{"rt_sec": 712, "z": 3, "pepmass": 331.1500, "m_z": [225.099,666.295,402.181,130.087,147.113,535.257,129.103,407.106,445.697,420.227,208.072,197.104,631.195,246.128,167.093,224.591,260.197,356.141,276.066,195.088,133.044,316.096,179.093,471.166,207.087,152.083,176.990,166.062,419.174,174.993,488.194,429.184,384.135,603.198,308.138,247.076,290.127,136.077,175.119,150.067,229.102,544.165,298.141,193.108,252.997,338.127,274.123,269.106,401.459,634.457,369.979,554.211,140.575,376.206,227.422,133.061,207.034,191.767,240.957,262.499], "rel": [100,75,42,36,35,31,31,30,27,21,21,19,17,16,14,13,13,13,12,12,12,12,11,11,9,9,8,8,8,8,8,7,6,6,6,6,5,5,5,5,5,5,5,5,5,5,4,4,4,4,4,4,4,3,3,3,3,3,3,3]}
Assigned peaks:
129.103,y1-H2O
130.087,y1-NH3
133.044,immonium C(cam)
147.113,y1
260.197,y2
308.138,b3-H2O
338.127,int(SHM-H2O)
356.141,int(SHM)
384.135,int(HMD)
402.181,y6²⁺
407.106,int(MDC[Carbamidomethyl])
420.227,y3
445.697,y7²⁺
471.166,int(SHMD)
535.257,y4
544.165,int(HMDC[Carbamidomethyl])
666.295,y5
Putative peptide: TSHMDC[Carbamidomethyl]IK (confidence 0.99)
Chemical formula: C39H66N12O14S2
Precursor error: +1.9 ppm
Bond coverage: 7 of 7
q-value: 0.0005
Source protein: Serotransferrin (TF, Q29443)
Residues: 61-68
Protein's organism: Bos taurus
Measured neutral mass: 990.428 Da
Residues the ladder does not order: none

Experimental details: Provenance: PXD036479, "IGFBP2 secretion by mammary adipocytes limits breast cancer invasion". The biological source of the sample is Homo sapiens. Sample conditions: material: conditioned medium; extract: GFP-trap immunoprecipitation after DTBP cross-linking. The peptides result from digestion with trypsin. Instrument: Q Exactive HF; fragmentation: HCD.